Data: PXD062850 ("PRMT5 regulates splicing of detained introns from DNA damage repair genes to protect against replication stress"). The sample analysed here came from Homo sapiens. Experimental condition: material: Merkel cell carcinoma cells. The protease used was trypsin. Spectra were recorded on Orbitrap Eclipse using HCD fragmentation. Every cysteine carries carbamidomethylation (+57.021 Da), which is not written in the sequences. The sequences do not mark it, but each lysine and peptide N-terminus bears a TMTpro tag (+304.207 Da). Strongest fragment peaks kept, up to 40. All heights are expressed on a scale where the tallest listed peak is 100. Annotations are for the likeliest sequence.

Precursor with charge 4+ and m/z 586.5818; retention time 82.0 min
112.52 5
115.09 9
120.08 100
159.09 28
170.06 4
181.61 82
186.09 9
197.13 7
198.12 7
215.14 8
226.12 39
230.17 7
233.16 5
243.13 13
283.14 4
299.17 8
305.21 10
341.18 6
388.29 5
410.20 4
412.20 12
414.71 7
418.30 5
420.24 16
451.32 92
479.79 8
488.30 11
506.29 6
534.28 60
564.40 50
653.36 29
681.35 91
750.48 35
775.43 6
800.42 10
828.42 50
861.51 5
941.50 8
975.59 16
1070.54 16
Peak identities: 120.08 = imm. F; 451.32 = y1; 681.35 = b3; 534.28 = b2; 564.40 = y2; 828.42 = b4; 226.12 = int(QP); 750.48 = y3; 653.36 = a3; 159.09 = imm. W; 975.59 = y5; 1070.54 = b6; 420.24 = b1; 243.13 = int(IE); 412.20 = int(PQW); 488.30 = y5^2; 800.42 = a4; 305.21 = cleaved tag; 186.09 = int(GQ); 299.17 = int(LGQ); 941.50 = b5; 215.14 = int(IE-CO); 479.79 = y5-NH3^2; 198.12 = int(QP-CO); 506.29 = a2; 861.51 = y4-NH3; 283.14 = int(GQP)
ID: DNFFIELGQPQWLK (0.99)
Mods: only the fixed ones
Calculated monoisotopic mass: 2342.2920 Da
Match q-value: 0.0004
Source protein: Sodium/calcium exchanger 2 (SLC8A2, Q9UPR5)
Neutral mass: 2342.298 Da